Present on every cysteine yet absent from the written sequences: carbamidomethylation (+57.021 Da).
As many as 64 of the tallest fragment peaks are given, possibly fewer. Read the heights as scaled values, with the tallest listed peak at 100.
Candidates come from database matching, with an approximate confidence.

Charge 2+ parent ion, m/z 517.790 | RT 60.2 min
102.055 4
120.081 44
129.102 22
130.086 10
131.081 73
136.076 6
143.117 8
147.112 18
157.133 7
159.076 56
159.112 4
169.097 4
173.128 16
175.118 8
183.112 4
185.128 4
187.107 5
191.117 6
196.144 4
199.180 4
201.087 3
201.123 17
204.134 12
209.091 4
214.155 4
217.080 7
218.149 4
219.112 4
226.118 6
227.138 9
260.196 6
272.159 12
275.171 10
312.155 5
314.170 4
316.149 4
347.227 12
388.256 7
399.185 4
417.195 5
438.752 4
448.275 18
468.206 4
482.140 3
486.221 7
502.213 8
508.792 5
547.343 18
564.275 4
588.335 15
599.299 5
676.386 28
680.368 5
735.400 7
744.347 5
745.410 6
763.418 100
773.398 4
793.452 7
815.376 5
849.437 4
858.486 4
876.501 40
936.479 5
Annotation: y1 +K at 147.112 | y2 +I at 260.196 | y3 +S at 347.227 | y4 +T at 448.275 | y5 +V at 547.343 | y6 +E at 676.386 | y7 +S at 763.418 | y8 +L at 876.501 | y8 2+ at 438.752 | b2 +SA at 159.076 | b3 +L at 272.159 | y1-H2O at 129.102 | y1-NH3 at 130.086 | y7-H2O at 745.410 | y8-H2O at 858.486 | a2 at 131.081 | AL-CO internal at 157.133 | LS-CO internal at 173.128 | LS-H2O internal at 183.112 | AL internal at 185.128 | LS internal at 201.123 | SE internal at 217.080 | SEV internal at 316.149 | SEVT internal at 417.195 | imm. E at 102.055
Proposed sequence: SALSEVTSIK
Match probability: 0.99
PTMs: none
Molecular formula: C44H79N11O17
Monoisotopic mass: 1033.5655 Da
Share of listed intensity explained: 65%
Stretches of unproven order: S1-A2

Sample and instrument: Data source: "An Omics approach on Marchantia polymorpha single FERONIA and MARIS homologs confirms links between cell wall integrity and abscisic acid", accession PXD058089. organism=Marchantia polymorpha. Experimental condition: run type: fraction series; material: thallus with rhizoids; pooled conditions: Tak-1, Tak-2, Mpfer-1, Mpmri-1; extract: strong cation exchange fractionation; fraction: SCX fraction 6. The protein sample was treated with trypsin for digestion. Mass spectrometer Q Exactive Plus, fragmentation HCD.